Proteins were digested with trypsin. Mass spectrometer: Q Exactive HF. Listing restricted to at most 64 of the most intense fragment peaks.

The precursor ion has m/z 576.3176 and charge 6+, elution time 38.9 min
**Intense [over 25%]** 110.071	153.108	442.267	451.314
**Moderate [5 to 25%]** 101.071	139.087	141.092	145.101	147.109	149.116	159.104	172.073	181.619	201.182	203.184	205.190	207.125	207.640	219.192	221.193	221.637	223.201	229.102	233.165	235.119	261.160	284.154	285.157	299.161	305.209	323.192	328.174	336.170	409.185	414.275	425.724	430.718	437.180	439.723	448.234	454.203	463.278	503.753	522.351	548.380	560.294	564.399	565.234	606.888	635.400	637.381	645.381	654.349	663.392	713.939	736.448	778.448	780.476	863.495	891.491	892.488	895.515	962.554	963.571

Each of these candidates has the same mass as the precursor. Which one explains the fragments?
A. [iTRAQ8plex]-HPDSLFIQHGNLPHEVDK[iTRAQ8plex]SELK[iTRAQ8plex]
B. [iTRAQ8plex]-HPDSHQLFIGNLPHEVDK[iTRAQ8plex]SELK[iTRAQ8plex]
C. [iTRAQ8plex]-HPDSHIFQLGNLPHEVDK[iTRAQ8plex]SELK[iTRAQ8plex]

It is B, [iTRAQ8plex]-HPDSHQLFIGNLPHEVDK[iTRAQ8plex]SELK[iTRAQ8plex]. Compare the matched b and y ions: 10 for A, 14 for B and 11 for C.

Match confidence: 0.90
Marked peaks:
- 101.071: immonium Q
- 110.071: immonium H
- 221.637: b1++
- 261.160: b2-H2O++
- 285.157: int IGN
- 305.209: whole tag
- 336.170: b6+++
- 414.275: a1
- 430.718: b5-H2O++
- 439.723: b5++
- 442.267: b1
- 451.314: y1
- 503.753: b6++
- 560.294: b7++
- 564.399: y2
- 565.234: int PDSHQ
- 606.888: y5++
- 654.349: b3
- 713.939: y7++
- 778.448: y8++
- 780.476: y4
- 895.515: y10++